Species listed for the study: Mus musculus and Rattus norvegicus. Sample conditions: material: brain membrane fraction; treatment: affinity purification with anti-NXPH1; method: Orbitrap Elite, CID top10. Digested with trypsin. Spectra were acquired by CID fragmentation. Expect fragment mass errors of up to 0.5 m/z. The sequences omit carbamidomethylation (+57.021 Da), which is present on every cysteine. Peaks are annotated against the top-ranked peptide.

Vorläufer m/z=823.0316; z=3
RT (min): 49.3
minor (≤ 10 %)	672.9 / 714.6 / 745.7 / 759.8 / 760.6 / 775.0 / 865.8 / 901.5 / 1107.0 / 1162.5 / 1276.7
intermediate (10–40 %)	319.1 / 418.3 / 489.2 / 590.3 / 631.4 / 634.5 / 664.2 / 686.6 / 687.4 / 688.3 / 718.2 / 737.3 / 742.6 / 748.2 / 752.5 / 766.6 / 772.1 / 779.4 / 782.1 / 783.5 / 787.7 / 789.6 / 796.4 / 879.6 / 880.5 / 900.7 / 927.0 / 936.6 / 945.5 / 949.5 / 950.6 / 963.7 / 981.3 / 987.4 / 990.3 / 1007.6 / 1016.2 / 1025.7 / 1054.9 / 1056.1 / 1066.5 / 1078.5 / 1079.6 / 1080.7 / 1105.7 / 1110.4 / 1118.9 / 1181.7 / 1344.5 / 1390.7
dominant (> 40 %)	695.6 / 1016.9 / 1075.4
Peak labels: {"y(3)": 319.1, "y(4)": 418.3, "y(5)": 489.2, "y(6)": 590.3, "b(5)": 631.4, "b(12)-H2O++": 686.6, "b(12)++": 695.6, "b(13)++": 759.8, "y(9)": 949.5, "y(9) iso1": 950.6, "b(18)-H2O++": 1016.9, "b(18)++": 1025.7, "b(19)++": 1075.4, "y(10)": 1078.5, "y(10) iso1": 1079.6, "b(10)": 1162.5, "b(11)": 1276.7}
Putative IDs:
1. QILEM(ox)SAEEDNLEEDDTAVSGR: confident, 99%
Chemical formula: C98H159N27O45S; Precursor mass error: +1.0 ppm; Bond coverage: 9 of 21; Order not shown by the fragments: Q1-M5, S6-D10, E14-D16, S20-R22